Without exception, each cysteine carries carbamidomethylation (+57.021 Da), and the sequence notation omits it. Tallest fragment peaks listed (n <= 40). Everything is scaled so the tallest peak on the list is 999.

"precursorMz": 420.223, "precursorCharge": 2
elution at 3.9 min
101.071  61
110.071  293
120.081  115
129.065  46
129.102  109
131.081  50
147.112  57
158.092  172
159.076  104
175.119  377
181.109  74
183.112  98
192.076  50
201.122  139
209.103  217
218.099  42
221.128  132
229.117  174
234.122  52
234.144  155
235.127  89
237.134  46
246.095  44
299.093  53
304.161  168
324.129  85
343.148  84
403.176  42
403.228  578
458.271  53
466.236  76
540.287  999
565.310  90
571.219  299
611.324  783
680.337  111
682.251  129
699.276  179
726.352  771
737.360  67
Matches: {"LDAHVER": "confident, 99%"}
PTMs: none
Share of listed intensity explained: 67%
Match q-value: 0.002
Observed mass: 838.431 Da
Annotation: immonium H = 110.071, y1-NH3 = 158.092, y1 = 175.119, int. AH-CO = 181.109, a2 = 201.122, int. AH = 209.103, b2 = 229.117, int. HV = 237.134, y2 = 304.161, int. DAH = 324.129, y3 = 403.228, y4 = 540.287, y5 = 611.324, y6 = 726.352

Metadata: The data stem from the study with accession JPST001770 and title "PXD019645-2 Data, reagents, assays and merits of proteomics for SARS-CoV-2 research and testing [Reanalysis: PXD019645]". The digestion used trypsin. The data come from Orbitrap Fusion Lumos.